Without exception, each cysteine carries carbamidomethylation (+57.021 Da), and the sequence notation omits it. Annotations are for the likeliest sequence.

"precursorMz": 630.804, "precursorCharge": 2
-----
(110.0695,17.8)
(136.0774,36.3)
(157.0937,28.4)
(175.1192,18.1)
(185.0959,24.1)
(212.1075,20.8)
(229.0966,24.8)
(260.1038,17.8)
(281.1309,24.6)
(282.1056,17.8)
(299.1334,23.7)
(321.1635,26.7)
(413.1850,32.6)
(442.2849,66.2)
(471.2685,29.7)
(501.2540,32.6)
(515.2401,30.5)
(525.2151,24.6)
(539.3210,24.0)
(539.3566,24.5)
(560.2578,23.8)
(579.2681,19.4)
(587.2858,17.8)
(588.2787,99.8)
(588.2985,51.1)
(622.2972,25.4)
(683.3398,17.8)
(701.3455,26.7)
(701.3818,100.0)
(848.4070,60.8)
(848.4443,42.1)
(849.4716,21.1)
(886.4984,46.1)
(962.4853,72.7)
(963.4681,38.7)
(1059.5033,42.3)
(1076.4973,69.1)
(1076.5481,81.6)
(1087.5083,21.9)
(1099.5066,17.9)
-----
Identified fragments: 175.1192 y1, 501.2540 y3, 588.2787 y4, 848.4443 y6, 962.4853 y7, 1076.4973 y8, 587.2858 y9^2, 299.1334 b3, 413.1850 b4, 683.3398 y5-H2O, 1059.5033 y8-NH3, 282.1056 b3-NH3, 622.2972 prec-NH3^2, 136.0774 immonium Y
Sequence: SPNNFLSYYR 99%
PTMs: none
Monoisotopic mass: 1259.5935 Da
Cleavages seen: 7 of 9
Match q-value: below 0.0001
Source protein: G1/S-specific cyclin-D1 (CCND1, P24385)
Order not shown by the fragments: F5-L6

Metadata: The sample is from Homo sapiens. Cleavage enzyme: trypsin. The data come from TripleTOF 5600.